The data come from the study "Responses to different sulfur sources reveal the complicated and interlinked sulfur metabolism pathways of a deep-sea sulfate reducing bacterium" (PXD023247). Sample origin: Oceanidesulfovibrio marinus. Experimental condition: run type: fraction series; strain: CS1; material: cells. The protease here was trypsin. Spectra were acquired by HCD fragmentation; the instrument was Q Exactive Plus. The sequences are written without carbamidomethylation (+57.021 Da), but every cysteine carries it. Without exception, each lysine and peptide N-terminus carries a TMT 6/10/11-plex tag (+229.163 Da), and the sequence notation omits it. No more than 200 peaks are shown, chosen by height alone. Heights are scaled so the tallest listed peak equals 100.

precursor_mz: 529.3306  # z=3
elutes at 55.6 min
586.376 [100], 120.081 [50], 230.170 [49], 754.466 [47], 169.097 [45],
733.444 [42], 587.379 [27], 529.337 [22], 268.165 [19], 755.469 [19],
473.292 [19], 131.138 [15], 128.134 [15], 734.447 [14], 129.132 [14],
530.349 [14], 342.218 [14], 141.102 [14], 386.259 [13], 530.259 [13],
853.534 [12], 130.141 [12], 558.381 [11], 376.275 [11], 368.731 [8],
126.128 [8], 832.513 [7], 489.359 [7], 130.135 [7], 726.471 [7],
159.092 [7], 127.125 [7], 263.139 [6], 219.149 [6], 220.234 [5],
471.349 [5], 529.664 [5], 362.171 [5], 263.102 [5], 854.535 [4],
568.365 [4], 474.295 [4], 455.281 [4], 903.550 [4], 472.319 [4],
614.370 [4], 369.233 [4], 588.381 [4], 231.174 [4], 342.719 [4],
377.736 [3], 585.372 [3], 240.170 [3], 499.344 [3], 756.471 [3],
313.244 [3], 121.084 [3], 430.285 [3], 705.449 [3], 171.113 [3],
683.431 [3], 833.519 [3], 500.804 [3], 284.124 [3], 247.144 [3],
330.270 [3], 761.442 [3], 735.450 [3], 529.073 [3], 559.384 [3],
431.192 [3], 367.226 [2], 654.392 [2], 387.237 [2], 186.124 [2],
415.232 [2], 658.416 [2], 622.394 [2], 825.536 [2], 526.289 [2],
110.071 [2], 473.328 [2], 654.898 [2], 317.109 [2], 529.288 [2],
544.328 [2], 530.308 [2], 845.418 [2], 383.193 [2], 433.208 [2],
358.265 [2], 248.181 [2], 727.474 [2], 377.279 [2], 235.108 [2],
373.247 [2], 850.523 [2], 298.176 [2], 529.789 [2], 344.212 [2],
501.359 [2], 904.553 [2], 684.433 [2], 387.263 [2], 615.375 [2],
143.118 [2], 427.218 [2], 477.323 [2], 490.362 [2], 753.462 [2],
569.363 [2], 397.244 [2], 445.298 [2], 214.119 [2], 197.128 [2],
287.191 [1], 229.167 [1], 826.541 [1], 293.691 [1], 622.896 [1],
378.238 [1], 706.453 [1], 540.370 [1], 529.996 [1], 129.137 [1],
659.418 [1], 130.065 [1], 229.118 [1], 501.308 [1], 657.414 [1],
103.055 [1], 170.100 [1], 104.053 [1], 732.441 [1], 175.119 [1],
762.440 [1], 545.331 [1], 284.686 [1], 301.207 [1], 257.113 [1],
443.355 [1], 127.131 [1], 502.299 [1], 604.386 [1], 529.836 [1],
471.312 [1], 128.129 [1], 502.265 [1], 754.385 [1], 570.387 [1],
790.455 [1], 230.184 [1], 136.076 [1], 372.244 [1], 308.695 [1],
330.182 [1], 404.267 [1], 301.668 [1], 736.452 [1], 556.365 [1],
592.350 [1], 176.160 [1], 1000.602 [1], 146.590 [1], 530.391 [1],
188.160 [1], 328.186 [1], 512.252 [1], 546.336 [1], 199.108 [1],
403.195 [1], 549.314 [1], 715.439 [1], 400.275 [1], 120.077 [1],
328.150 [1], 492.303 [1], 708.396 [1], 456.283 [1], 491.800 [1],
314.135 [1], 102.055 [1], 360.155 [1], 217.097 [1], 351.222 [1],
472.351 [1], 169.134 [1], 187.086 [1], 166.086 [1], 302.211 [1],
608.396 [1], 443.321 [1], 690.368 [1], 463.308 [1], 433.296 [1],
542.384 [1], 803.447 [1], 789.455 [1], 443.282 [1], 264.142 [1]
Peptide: unassigned